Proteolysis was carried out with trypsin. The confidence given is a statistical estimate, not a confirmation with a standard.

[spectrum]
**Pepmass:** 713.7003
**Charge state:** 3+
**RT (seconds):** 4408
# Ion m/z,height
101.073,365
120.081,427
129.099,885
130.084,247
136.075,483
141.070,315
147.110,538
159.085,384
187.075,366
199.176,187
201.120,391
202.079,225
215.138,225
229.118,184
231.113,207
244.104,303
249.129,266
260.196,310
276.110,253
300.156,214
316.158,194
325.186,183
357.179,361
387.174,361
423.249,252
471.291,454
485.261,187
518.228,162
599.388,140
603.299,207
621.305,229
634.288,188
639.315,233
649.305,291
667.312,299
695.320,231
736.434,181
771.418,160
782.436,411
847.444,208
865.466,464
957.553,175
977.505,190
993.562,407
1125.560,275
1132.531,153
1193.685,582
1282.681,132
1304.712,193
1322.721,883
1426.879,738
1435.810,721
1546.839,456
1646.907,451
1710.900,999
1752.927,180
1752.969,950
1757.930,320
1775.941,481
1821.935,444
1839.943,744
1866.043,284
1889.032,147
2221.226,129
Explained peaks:
147.110  y1
260.196  y2
865.466  y7
993.562  y8
1193.685  y10
1322.721  y11
1435.810  y12
782.436  y13(2+)
1710.900  y14
1839.943  y15
300.156  b3
130.084  y1-NH3
1304.712  y11-H2O
1546.839  y13-NH3
1646.907  y14-CH4SO
1775.941  y15-CH4SO
1821.935  y15-H2O
1889.032  y16-CH4SO
518.228  int(LEM[Oxidation]Q)
136.075  imm. Y
Possible identities:
1. ADLEM[Oxidation]QIESLKEELAYLK 0.99
Mods: oxidation on M5 | Elemental formula: C94H155N21O33S | Precursor error: -1.2 ppm | Share of listed intensity explained: 42% | Cleavages seen: 10 of 17 | Precursor neutral mass: 2138.079 Da
Likely interfering peptide: EFQIIDQLLPNLKDEVMNIKPVQK [z=4] - y4 471.291, y5 599.388, y8 957.553, y15 1752.969, y16 1866.043